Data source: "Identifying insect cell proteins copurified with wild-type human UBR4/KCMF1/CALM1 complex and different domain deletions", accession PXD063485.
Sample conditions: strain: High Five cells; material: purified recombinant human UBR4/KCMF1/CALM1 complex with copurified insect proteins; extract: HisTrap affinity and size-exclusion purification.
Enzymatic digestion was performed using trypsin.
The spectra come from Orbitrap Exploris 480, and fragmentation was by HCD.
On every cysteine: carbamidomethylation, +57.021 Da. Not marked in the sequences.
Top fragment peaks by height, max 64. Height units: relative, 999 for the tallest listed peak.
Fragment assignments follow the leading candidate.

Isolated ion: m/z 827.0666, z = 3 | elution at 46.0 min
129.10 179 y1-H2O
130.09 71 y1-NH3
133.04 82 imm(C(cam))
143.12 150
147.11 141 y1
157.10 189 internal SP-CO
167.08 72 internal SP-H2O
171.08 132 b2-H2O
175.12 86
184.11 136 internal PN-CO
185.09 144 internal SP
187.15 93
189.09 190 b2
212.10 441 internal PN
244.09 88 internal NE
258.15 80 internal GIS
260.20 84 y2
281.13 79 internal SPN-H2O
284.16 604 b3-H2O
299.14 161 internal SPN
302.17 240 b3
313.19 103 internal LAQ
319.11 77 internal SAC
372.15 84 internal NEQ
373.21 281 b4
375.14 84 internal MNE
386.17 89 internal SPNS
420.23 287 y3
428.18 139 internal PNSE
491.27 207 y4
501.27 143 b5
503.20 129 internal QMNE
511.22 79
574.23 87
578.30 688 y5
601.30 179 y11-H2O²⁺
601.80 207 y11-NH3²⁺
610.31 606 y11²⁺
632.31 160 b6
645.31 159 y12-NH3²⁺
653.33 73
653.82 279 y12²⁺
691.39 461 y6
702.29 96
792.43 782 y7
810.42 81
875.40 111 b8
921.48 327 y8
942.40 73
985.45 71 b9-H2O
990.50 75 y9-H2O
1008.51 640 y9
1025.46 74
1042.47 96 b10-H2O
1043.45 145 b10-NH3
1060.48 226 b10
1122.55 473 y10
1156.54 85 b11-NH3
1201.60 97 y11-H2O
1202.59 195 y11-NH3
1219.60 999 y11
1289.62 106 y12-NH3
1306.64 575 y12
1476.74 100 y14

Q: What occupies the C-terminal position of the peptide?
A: It is lysine (K).

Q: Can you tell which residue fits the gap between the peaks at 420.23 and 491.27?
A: Observed difference: 71.04. Matching residue: alanine (A). Residue mass: 71.04.

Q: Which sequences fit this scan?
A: STLAQMNEQGISPNSETLSACLK 99%